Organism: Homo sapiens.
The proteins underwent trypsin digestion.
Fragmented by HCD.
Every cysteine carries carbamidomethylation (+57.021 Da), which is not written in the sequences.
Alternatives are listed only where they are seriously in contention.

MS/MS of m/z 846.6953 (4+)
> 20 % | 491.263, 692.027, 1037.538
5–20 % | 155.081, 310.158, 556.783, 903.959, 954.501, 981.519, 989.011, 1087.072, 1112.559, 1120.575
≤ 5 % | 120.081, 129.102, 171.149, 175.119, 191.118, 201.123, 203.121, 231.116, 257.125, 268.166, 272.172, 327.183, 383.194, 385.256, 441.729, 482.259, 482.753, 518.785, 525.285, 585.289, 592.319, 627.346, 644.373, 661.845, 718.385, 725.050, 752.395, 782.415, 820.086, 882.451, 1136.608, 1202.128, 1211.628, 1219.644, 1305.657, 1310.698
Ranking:
* VTQQGLK[+226.0776]MVVPGLDGAQIPRDPSQQELPR, 0.90
PTMs: biotinylation on K7; Theoretical neutral mass: 3382.7490 Da; Precursor mass error: +0.9 ppm; Intensity explained: 86%; Bonds covered: 15 of 28; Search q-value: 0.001; Protein: Fatty acid synthase (FASN, P49327); Protein's organism: Homo sapiens; Measured neutral mass: 3382.752 Da; Order not shown by the fragments: V1-T2, Q3-L6, G12-L13, D14-A16, P19-D21, P22-E26
Peak assignments: 155.081 = internal PG; 175.119 = y1; 201.123 = b2; 203.121 = internal MV-CO; 231.116 = internal MV; 257.125 = internal QQ; 268.166 = internal PGL; 272.172 = y2; 383.194 = internal PGLD; 385.256 = y3; 482.259 = b7-H2O²⁺; 482.753 = b7-NH3²⁺; 491.263 = b7²⁺; 525.285 = internal GLK[+226.0776]; 556.783 = b8²⁺; 585.289 = internal K[+226.0776]MV; 627.346 = b6; 661.845 = y11²⁺; 692.027 = y19³⁺; 718.385 = y12²⁺; 725.050 = y20³⁺; 782.415 = y13²⁺; 903.959 = y16²⁺; 954.501 = y8; 981.519 = b7; 989.011 = y18²⁺; 1037.538 = y19²⁺; 1087.072 = y20²⁺; 1112.559 = b8; 1136.608 = y21²⁺; 1202.128 = y22²⁺; 1211.628 = b9; 1305.657 = y11-NH3; 1310.698 = b10